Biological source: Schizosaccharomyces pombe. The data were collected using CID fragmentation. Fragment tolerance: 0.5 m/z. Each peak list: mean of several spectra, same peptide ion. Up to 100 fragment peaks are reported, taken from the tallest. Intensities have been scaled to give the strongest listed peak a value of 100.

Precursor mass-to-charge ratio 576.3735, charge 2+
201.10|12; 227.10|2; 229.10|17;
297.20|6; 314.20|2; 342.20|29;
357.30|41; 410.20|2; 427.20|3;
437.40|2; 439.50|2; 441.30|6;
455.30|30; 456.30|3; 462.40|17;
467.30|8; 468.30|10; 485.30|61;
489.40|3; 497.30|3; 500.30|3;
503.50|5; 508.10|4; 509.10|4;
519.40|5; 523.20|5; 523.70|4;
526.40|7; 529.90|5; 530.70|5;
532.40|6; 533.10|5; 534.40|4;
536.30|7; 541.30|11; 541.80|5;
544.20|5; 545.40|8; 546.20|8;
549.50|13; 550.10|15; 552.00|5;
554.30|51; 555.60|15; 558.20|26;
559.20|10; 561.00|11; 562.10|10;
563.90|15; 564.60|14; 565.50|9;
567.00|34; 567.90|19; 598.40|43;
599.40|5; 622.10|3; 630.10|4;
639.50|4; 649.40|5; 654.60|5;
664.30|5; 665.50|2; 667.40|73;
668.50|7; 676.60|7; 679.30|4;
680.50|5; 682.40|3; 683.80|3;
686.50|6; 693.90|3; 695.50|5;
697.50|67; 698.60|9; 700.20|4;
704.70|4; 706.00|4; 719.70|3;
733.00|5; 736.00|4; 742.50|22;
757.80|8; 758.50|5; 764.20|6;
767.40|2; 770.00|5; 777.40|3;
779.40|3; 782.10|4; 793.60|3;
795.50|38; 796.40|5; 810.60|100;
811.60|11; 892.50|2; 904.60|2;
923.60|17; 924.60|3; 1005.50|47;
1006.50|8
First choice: DLIIVLQPLK 0.99
Calculated monoisotopic mass: 1150.7325 Da
Explained intensity: 64%
Backbone bonds with an ion: 8 of 9
Protein's organism: Schizosaccharomyces pombe
Marked peaks:
357.30: y3 +PLK
485.30: y4 +Q
598.40: y5 +L
697.50: y6 +V
810.60: y7 +I
923.60: y8 +I
462.40: y8++
229.10: b2 +DL
342.20: b3 +I
455.30: b4 +I
554.30: b5 +V
667.40: b6 +L
795.50: b7 +Q
892.50: b8 +P
1005.50: b9 +L
467.30: y4-H2O
468.30: y4-NH3
536.30: b5-H2O
649.40: b6-H2O
777.40: b7-H2O
201.10: a2
314.20: a3
567.00: parent-H2O++
456.30: b4 13C
599.40: y5 13C
668.50: b6 13C
698.60: y6 13C
796.40: b7 13C
811.60: y7 13C
924.60: y8 13C
1006.50: b9 13C